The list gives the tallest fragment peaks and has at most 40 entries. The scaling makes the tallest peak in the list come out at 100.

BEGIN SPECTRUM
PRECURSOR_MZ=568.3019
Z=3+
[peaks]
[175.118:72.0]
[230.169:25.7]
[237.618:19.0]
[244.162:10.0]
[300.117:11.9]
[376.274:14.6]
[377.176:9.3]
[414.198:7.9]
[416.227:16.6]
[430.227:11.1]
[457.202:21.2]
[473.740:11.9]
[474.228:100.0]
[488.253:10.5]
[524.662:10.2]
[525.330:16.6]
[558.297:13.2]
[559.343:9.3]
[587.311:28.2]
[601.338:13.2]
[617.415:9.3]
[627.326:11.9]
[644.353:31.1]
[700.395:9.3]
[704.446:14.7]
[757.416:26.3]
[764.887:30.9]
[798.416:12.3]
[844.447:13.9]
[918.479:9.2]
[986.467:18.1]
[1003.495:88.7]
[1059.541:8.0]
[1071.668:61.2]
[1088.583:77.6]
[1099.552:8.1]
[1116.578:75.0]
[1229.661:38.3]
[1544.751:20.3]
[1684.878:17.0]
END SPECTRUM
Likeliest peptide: (tmt)-REEQSSGLLPSDR (prob. 99%)
Modifications: a TMT 6/10/11-plex tag on the N-terminus | Molecular formula: C67[13C]4H120N21[15N]O26 | Precursor mass error: -0.6 ppm | Intensity explained: 74% | From protein: LIM domain 7 (LMO7, A0A8C0QLF0) | Precursor neutral mass: 1701.884 Da | Residues the ladder does not order: R1-E3, Q4-S5, S11-D12
Identified fragments: 175.118 y1, 377.176 y3, 474.228 y4, 237.618 y4++, 587.311 y5, 700.395 y6, 757.416 y7, 844.447 y8, 1059.541 y10, 644.353 b3, 430.227 b5++, 473.740 b6++, 1003.495 b7, 1116.578 b8, 1229.661 b9, 764.887 b12++, 457.202 y4-NH3, 627.326 b3-NH3, 986.467 b7-NH3, 1099.552 b8-NH3, 1088.583 a8, 300.117 internal-PSD, 230.169 cleaved tag

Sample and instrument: The sample was sourced from Canis lupus familiaris. Conditions of this sample: strain: MDCK-II. Proteins were proteolysed with trypsin. The data come from Orbitrap Fusion Lumos.